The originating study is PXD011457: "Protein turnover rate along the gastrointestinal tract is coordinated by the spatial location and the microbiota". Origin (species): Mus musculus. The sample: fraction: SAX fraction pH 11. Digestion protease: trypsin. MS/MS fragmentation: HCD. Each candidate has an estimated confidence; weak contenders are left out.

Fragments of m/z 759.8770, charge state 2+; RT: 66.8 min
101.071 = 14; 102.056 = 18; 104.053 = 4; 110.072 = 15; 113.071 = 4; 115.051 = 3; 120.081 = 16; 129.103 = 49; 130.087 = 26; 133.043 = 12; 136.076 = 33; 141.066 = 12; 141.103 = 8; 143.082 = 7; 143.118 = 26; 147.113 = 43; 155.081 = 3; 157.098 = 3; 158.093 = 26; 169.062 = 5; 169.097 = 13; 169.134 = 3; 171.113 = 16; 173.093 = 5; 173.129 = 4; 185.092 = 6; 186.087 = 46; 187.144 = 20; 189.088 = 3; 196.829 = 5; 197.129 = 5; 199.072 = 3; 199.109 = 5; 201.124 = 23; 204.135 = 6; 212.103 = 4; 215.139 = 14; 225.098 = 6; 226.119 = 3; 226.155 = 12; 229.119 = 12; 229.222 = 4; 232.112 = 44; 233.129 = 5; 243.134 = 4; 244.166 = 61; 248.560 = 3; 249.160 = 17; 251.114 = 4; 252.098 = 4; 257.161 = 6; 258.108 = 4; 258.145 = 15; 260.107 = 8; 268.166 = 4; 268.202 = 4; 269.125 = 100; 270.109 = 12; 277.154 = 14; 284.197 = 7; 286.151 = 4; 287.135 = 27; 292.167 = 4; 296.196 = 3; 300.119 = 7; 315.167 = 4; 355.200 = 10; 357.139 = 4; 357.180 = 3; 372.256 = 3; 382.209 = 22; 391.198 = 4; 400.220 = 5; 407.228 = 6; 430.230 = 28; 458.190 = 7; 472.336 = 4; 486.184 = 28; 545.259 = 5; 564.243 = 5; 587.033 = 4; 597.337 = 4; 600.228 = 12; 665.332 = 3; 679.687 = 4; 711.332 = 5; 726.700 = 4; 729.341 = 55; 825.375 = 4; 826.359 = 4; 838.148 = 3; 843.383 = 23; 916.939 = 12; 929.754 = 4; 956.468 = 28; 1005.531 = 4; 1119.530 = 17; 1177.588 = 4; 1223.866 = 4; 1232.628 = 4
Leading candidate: NATLYLNPSDGEPK (confidence 99%)
PTMs: none
Chemical formula: C66H103N17O24
Theoretical neutral mass: 1517.7362 Da
Mass error: +2.1 ppm
Intensity explained: 64%
Bond coverage: 10 of 13
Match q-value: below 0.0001
Protein match: Advillin (Avil, O88398)
Residues: 744-757
Observed mass: 1517.739 Da
Order not shown by the fragments: N1-A2, P8-S9, G11-E12
Peak identities: 147.113 y1; 244.166 y2; 430.230 y4; 545.259 y5; 729.341 y7; 843.383 y8; 956.468 y9; 1119.530 y10; 1232.628 y11; 186.087 b2; 287.135 b3; 400.220 b4; 129.103 y1-H2O; 130.087 y1-NH3; 226.155 y2-H2O; 355.200 y3-H2O; 711.332 y7-H2O; 825.375 y8-H2O; 826.359 y8-NH3; 169.062 b2-NH3; 269.125 b3-H2O; 270.109 b3-NH3; 382.209 b4-H2O; 158.093 a2; 155.081 int(AT-H2O); 157.098 int(PS-CO); 173.093 int(AT); 185.092 int(PS); 187.144 int(TL-CO); 197.129 int(TL-H2O); 212.103 int(NP); 215.139 int(TL); 249.160 int(LY-CO); 277.154 int(LY); 300.119 int(PSD); 357.139 int(PSDG); 391.198 int(YLN); 486.184 int(PSDGE); 102.056 imm E; 136.076 imm Y